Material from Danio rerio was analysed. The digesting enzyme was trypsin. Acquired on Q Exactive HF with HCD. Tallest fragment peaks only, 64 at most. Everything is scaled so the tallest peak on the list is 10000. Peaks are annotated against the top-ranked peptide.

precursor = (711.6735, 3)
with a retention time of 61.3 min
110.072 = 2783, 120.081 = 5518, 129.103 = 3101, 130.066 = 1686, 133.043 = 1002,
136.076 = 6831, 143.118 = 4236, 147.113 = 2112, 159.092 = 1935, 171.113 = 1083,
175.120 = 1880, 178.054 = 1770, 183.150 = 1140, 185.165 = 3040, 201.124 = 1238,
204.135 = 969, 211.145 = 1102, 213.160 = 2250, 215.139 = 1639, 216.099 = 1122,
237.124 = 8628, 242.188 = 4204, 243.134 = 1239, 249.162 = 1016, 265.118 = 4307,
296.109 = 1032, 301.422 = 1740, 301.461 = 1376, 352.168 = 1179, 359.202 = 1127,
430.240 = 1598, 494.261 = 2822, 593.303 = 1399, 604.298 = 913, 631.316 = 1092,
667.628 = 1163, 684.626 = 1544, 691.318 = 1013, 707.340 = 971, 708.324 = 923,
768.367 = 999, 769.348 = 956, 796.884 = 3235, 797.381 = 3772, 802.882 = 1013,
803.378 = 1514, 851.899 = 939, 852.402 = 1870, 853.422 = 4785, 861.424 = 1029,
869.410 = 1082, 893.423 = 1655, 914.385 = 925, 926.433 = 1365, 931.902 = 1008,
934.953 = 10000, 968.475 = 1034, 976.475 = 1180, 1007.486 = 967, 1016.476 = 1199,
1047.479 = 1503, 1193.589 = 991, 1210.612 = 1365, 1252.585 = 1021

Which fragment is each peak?
136.08: imm Y, 143.12: int. IG-CO, 159.09: imm W, 171.11: int. IG, 175.12: y1, 237.12: a2, 265.12: b2, 359.20: y3, 430.24: y4, 593.30: y5, 707.34: y6, 768.37: y12++, 796.88: y13++, 797.38: y13++ M+1, 852.40: b13++, 853.42: y14++, 893.42: y7, 926.43: y15-NH3++, 934.95: y15++, 1007.49: y16-H2O++, 1016.48: y16++

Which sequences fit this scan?
  TYYIGIREEDWNYAPSR (prob. 99%)

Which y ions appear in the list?
y1, y3, y4, y5, y6, y7, y12, y13, y14, y15 and y16.

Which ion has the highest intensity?
m/z 934.953 is labelled y15++, which refers to the last 15 residues (YIGIREEDWNYAPSR), charge 2+.

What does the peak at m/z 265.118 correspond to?
Ion: b2. m/z: 265.118. Corresponds to the first 2 residues (TY), charge 1+.

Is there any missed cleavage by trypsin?
It contains 1, located after R7.